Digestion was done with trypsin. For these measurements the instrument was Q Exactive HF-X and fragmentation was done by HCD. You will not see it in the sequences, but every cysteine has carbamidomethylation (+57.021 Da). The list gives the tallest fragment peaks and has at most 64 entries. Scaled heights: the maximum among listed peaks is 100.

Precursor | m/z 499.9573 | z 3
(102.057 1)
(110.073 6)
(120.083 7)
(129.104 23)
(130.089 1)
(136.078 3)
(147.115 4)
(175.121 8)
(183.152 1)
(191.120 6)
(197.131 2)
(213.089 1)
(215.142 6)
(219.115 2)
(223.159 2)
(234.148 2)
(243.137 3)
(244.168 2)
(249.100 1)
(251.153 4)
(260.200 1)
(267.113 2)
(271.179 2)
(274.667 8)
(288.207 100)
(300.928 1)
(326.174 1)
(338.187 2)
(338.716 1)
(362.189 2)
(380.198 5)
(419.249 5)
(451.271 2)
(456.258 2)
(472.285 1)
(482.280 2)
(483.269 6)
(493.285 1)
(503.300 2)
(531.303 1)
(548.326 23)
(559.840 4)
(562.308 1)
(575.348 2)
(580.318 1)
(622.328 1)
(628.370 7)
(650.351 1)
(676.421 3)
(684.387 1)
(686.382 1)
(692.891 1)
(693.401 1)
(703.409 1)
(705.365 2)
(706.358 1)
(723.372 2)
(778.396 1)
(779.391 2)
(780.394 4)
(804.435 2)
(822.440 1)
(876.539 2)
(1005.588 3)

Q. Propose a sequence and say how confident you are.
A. LEHLETVKPLYR (99%)

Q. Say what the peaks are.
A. 102.057: imm(E) | 110.073: imm(H) | 136.078: imm(Y) | 175.121: y1 | 215.142: a2 | 243.137: b2 | 274.667: y4^2+ | 338.187: y2 | 338.716: y5^2+ | 362.189: b6^2+ | 380.198: b3 | 419.249: y10^3+ | 451.271: y3 | 493.285: b4 | 503.300: y8^2+ | 531.303: y4-NH3 | 548.326: y4 | 559.840: y9^2+ | 622.328: b5 | 628.370: y10^2+ | 676.421: y5 | 684.387: y11-NH3^2+ | 692.891: y11^2+ | 705.365: b6-H2O | 723.372: b6 | 804.435: b7-H2O | 822.440: b7 | 876.539: y7 | 1005.588: y8